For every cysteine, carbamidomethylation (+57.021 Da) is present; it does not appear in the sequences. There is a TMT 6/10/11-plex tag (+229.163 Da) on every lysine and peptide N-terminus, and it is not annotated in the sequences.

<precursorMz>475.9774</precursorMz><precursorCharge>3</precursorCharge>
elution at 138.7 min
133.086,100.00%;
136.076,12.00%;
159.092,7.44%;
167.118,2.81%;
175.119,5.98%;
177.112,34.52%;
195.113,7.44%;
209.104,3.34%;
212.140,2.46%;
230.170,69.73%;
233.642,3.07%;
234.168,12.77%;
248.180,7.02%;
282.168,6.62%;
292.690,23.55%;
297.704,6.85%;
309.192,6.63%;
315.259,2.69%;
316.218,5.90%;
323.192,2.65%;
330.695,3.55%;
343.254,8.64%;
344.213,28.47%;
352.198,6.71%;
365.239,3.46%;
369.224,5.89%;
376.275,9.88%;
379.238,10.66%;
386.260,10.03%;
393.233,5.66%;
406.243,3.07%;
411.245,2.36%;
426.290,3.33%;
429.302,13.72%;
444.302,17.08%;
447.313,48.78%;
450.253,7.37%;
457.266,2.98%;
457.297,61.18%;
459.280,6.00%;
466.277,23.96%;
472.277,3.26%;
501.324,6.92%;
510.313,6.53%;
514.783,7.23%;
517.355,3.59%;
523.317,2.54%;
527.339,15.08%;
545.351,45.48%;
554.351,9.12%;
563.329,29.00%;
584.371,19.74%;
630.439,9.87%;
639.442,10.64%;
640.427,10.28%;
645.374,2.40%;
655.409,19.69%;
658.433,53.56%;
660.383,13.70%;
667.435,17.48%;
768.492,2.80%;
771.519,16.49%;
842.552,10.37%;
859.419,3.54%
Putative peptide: LTTLLAHKA (99%)
Modifications: only the fixed ones; Chemical formula: C60[13C]8H118N14[15N]2O16; Theoretical neutral mass: 1424.9121 Da; Explained intensity: 43%; Bond coverage: 7 of 8; From protein: WD repeat-containing protein 91 (WDR91, A4D1P6); Residues: 739-747; Neutral mass: 1424.910 Da; Residues whose order the peaks leave open: K8-A9
What each peak is:
133.086,100.00% <unassigned>;
136.076,12.00% <unassigned>;
159.092,7.44% <unassigned>;
167.118,2.81% <unassigned>;
175.119,5.98% <unassigned>;
177.112,34.52% <unassigned>;
195.113,7.44% <unassigned>;
209.104,3.34% <unassigned>;
212.140,2.46% <unassigned>;
230.170,69.73% <intact tag>;
233.642,3.07% <unassigned>;
234.168,12.77% <unassigned>;
248.180,7.02% <unassigned>;
282.168,6.62% <unassigned>;
292.690,23.55% <y3++>;
297.704,6.85% <unassigned>;
309.192,6.63% <unassigned>;
315.259,2.69% <a1>;
316.218,5.90% <unassigned>;
323.192,2.65% <unassigned>;
330.695,3.55% <unassigned>;
343.254,8.64% <b1>;
344.213,28.47% <unassigned>;
352.198,6.71% <unassigned>;
365.239,3.46% <unassigned>;
369.224,5.89% <unassigned>;
376.275,9.88% <unassigned>;
379.238,10.66% <unassigned>;
386.260,10.03% <unassigned>;
393.233,5.66% <unassigned>;
406.243,3.07% <unassigned>;
411.245,2.36% <unassigned>;
426.290,3.33% <b2-H2O>;
429.302,13.72% <y2-H2O>;
444.302,17.08% <b2>;
447.313,48.78% <y2>;
450.253,7.37% <unassigned>;
457.266,2.98% <unassigned>;
457.297,61.18% <unassigned>;
459.280,6.00% <unassigned>;
466.277,23.96% <unassigned>;
472.277,3.26% <unassigned>;
501.324,6.92% <unassigned>;
510.313,6.53% <unassigned>;
514.783,7.23% <unassigned>;
517.355,3.59% <a3>;
523.317,2.54% <unassigned>;
527.339,15.08% <b3-H2O>;
545.351,45.48% <b3>;
554.351,9.12% <unassigned>;
563.329,29.00% <unassigned>;
584.371,19.74% <y3>;
630.439,9.87% <a4>;
639.442,10.64% <unassigned>;
640.427,10.28% <b4-H2O>;
645.374,2.40% <unassigned>;
655.409,19.69% <y4>;
658.433,53.56% <b4>;
660.383,13.70% <unassigned>;
667.435,17.48% <unassigned>;
768.492,2.80% <y5>;
771.519,16.49% <b5>;
842.552,10.37% <b6>;
859.419,3.54% <unassigned>

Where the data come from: The biological material was derived from Homo sapiens. Sample conditions: material: lung tissue; clinical group: never-smoker lung adenocarcinoma without EGFR or ALK alteration; extract: tryptic peptides, high-pH reversed-phase fraction, global proteome; fraction: 9. The digesting enzyme was trypsin. The measurements used Q Exactive as the mass spectrometer and HCD for fragmentation.